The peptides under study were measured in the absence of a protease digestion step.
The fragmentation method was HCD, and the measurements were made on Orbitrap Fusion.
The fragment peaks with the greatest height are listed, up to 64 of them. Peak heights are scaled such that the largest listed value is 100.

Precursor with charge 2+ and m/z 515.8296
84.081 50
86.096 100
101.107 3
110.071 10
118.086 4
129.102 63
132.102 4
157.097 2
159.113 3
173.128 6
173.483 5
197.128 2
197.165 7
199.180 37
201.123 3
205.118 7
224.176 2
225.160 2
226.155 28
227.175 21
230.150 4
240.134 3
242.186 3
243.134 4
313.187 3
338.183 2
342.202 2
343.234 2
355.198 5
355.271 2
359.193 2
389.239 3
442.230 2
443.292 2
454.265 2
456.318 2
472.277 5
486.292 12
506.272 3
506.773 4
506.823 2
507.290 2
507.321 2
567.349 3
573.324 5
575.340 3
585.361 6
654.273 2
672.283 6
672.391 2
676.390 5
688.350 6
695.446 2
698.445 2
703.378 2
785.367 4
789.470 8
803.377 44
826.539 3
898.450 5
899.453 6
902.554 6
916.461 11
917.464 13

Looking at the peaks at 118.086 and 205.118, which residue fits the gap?
The gap equals 87.032 and corresponds to serine (S), which has a residue mass of 87.032.

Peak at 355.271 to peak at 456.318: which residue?
The observed gap, 101.047, agrees with the residue mass of threonine (T), 101.048.

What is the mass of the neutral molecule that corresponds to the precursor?
1029.645 Da, from (m/z − 1.00728) × 2.

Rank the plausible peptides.
KLLTKELSV [secure]

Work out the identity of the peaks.
86.096 is immonium L/I, 84.081 is immonium K-NH3, 789.470 is y(7), 205.118 is y(2), 902.554 is y(8), 472.277 is int LTKE, 676.390 is y(6), 118.086 is y(1), 101.107 is a(1), 575.340 is y(5), 242.186 is b(2), 826.539 is b(7), 225.160 is b(2)-NH3, 507.321 is prec-H2O++ isotope, 456.318 is b(4), 695.446 is b(6)-H2O, 506.823 is prec-H2O++, 359.193 is int TKE, 224.176 is b(2)-H2O, 343.234 is int LTK, 355.271 is b(3)
Another precursor seems to contribute: ILDDSPKEI [z=2] - 132.102 is y(1), 227.175 is b(2), 342.202 is b(3), 389.239 is y(3), 486.292 is y(4), 573.324 is y(5), 688.350 is y(6), 803.377 is y(7), 898.450 is b(8), 916.461 is y(8)